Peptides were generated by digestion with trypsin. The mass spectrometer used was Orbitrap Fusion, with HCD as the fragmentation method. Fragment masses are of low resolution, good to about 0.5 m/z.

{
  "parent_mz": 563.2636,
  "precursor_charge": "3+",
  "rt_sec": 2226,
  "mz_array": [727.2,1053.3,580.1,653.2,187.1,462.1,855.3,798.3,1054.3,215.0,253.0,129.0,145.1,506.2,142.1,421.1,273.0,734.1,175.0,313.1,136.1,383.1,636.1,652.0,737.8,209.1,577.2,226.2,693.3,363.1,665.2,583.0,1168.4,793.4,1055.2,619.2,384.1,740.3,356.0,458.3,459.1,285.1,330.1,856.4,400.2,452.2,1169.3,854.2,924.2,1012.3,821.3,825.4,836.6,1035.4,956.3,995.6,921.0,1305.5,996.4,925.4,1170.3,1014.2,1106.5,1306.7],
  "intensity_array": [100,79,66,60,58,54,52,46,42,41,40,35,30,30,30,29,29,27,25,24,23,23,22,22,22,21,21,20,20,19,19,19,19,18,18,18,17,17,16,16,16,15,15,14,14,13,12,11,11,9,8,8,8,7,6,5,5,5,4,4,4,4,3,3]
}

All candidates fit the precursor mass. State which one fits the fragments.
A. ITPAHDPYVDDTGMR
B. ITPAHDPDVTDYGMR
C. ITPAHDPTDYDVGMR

Candidate C. Match counts for b and y ions: 11 for A, 11 for B and 14 for C.

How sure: secure, 99%
Peak identities: 136.1 [imm Y]; 175.0 [y1]; 187.1 [a2]; 215.0 [b2]; 363.1 [y3]; 383.1 [b4]; 462.1 [y4]; 577.2 [y5]; 653.2 [y11(2+)]; 737.8 [y13(2+)]; 740.3 [y6]; 855.3 [y7]; 856.4 [y7 M+1]; 956.3 [y8]; 1035.4 [y9-18]; 1053.3 [y9]; 1054.3 [y9 M+1]; 1168.4 [y10]; 1169.3 [y10 M+1]; 1305.5 [y11]